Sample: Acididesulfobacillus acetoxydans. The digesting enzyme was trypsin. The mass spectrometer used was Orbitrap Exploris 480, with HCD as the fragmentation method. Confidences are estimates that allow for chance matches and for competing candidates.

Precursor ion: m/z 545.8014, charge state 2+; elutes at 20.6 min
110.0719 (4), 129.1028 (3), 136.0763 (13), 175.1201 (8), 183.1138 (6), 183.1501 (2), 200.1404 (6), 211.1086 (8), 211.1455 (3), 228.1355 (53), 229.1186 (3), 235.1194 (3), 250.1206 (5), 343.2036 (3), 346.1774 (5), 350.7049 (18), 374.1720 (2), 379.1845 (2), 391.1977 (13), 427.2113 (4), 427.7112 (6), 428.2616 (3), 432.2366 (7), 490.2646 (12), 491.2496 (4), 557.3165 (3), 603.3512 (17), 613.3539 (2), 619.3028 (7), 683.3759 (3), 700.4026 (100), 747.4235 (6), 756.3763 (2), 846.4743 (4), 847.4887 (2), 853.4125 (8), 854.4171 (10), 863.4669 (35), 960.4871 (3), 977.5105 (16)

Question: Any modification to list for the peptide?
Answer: No, none.

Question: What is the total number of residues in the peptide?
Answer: 9 residues long.

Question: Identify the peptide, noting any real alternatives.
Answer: INYPLVSER - 0.99

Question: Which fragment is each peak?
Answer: [(136.0763, "imm Y"), (175.1201, "y1"), (183.1501, "internal-PL-CO"), (200.1404, "a2"), (211.1086, "b2-NH3"), (211.1455, "internal-PL"), (228.1355, "b2"), (350.7049, "y6++"), (374.1720, "b3-NH3"), (391.1977, "b3"), (432.2366, "y7++"), (490.2646, "y4"), (603.3512, "y5"), (683.3759, "b6-NH3"), (700.4026, "b6"), (863.4669, "y7"), (960.4871, "y8-NH3"), (977.5105, "y8")]

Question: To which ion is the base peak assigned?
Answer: The peak at m/z 700.4026 belongs to b6, i.e. the first 6 residues (INYPLV), charge 1+.

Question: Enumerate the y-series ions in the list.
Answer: y1, y4, y5, y6, y7 and y8.

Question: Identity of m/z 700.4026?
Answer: The ion observed at m/z 700.4026 is b6. It represents the first 6 residues (INYPLV), charge 1+.